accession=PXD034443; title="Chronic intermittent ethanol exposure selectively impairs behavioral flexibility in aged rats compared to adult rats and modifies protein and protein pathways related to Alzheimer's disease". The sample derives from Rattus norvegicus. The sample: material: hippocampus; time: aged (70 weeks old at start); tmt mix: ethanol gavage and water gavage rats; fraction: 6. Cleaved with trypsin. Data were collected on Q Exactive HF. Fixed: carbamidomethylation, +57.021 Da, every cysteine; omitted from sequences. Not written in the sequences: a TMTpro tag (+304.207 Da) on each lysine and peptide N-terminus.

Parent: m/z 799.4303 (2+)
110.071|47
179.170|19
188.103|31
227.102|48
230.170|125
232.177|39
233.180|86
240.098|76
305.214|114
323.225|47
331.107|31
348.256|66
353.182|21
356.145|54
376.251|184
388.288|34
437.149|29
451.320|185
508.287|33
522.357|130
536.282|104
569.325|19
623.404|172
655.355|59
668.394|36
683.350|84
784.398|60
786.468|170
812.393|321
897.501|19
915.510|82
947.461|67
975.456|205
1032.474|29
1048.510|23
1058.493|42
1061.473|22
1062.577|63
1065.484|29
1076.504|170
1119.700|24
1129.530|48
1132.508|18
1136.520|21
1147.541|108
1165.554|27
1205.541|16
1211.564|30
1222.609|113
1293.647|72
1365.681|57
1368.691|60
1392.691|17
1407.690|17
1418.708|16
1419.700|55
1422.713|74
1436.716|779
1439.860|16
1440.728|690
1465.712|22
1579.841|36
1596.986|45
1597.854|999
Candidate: ACFEYTAK
Posterior probability: 0.99
Next best: none in contention
Calculated mass: 1596.8467 Da; Protein match: Integrin subunit alpha 6 (Itga6, A0ABK0LL92); Residues: 540-547; Precursor neutral mass: 1596.846 Da
Fragment ions: 305.214 tag ion, 348.256 a1, 376.251 b1, 437.149 internal CFE, 451.320 y1, 508.287 a2, 522.357 y2, 536.282 b2, 623.404 y3, 655.355 a3, 683.350 b3, 784.398 a4, 786.468 y4, 812.393 b4, 897.501 y5-H2O, 915.510 y5, 947.461 a5, 975.456 b5, 1048.510 a6, 1058.493 b6-H2O, 1062.577 y6, 1076.504 b6, 1129.530 b7-H2O, 1147.541 b7, 1222.609 y7, 1597.854 precursor